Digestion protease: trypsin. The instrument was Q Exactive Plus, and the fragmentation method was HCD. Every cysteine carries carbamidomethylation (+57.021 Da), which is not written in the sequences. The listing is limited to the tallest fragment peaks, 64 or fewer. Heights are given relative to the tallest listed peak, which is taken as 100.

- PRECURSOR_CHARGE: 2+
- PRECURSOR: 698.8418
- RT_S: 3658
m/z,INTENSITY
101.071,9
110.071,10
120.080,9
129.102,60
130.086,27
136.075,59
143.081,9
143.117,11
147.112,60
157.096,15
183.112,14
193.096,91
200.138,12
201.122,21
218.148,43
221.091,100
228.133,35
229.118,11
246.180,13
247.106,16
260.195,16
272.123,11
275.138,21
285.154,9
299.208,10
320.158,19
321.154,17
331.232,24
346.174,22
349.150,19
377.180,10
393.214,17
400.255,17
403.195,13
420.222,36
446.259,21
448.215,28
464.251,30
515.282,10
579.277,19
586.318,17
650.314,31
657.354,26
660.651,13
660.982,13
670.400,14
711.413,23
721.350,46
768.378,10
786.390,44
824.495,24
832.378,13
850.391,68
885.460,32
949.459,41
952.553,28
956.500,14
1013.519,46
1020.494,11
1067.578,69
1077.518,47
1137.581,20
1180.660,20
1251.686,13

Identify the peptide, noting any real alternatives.
GYVGAVEAADAM[+15.9949]VK
Chance of being right: 0.99

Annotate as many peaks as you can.
129.10 is y1-H2O+; 130.09 is y1-NH3+; 136.08 is immonium Y; 143.08 is internal-AA; 147.11 is y1+; 157.10 is internal-VG; 193.10 is a2+; 201.12 is internal-VE-CO; 221.09 is b2+; 228.13 is internal-VGA; 229.12 is internal-VE; 246.18 is y2+; 272.12 is internal-EAA; 320.16 is b3+; 377.18 is b4+; 393.21 is y3+; 400.26 is y4-CH4SO+; 420.22 is a5+; 448.22 is b5+; 464.25 is y4+; 515.28 is y5-CH4SO+; 579.28 is y5+; 586.32 is y6-CH4SO+; 650.31 is y6+; 657.35 is y7-CH4SO+; 721.35 is y7+; 786.39 is y8-CH4SO+; 832.38 is y8-H2O+; 850.39 is y8+; 885.46 is y9-CH4SO+; 949.46 is y9+; 956.50 is y10-CH4SO+; 1013.52 is y11-CH4SO+; 1020.49 is y10+; 1077.52 is y11+